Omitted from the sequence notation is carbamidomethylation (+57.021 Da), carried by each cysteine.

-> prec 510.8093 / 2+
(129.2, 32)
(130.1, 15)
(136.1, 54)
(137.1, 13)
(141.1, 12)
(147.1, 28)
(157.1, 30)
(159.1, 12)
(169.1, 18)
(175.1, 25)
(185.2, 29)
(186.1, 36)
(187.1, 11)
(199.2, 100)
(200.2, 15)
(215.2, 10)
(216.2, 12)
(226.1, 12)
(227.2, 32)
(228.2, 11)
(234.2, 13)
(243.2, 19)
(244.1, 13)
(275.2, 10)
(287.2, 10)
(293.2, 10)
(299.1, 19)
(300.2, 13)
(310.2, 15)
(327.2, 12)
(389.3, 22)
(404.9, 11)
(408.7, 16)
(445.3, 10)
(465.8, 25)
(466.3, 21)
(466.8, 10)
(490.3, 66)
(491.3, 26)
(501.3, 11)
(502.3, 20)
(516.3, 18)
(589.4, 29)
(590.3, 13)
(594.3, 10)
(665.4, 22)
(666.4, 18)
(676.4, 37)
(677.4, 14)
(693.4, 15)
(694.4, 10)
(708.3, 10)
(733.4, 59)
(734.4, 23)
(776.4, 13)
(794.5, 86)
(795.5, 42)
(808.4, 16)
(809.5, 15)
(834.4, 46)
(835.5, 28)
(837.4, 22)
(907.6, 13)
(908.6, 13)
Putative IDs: {"LIEYINKK": 0.99}
Mods: none; Share of listed intensity explained: 33%; Bond coverage: 7 of 7; From protein: Argininosuccinate synthase (argG, A9A1K3); Residues whose order the peaks leave open: none
Peak annotations:
(129.2, 32) y_1-H2O
(130.1, 15) ?
(136.1, 54) imm(Y)
(137.1, 13) ?
(141.1, 12) ?
(147.1, 28) y_1
(157.1, 30) ?
(159.1, 12) ?
(169.1, 18) ?
(175.1, 25) ?
(185.2, 29) ?
(186.1, 36) ?
(187.1, 11) ?
(199.2, 100) a_2
(200.2, 15) ?
(215.2, 10) ?
(216.2, 12) ?
(226.1, 12) ?
(227.2, 32) b_2
(228.2, 11) ?
(234.2, 13) ?
(243.2, 19) ?
(244.1, 13) ?
(275.2, 10) y_2
(287.2, 10) ?
(293.2, 10) ?
(299.1, 19) ?
(300.2, 13) ?
(310.2, 15) ?
(327.2, 12) ?
(389.3, 22) y_3
(404.9, 11) ?
(408.7, 16) ?
(445.3, 10) ?
(465.8, 25) ?
(466.3, 21) ?
(466.8, 10) ?
(490.3, 66) ?
(491.3, 26) ?
(501.3, 11) b_4-H2O
(502.3, 20) y_4
(516.3, 18) ?
(589.4, 29) ?
(590.3, 13) ?
(594.3, 10) ?
(665.4, 22) y_5
(666.4, 18) ?
(676.4, 37) ?
(677.4, 14) ?
(693.4, 15) ?
(694.4, 10) ?
(708.3, 10) ?
(733.4, 59) ?
(734.4, 23) ?
(776.4, 13) y_6-H2O
(794.5, 86) y_6
(795.5, 42) y_6 isotope
(808.4, 16) ?
(809.5, 15) ?
(834.4, 46) ?
(835.5, 28) ?
(837.4, 22) ?
(907.6, 13) y_7
(908.6, 13) ?

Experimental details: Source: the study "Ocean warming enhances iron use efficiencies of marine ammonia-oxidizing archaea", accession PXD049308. The sample material stems from Nitrosopumilus maritimus SCM1. Sample details: strain: SCM1; material: whole cells; medium: trace metal clean medium with 1 mM ammonia. The peptides result from digestion with trypsin. Acquisition was done on Orbitrap Fusion. Fragment masses are of low resolution, good to about 0.5 m/z.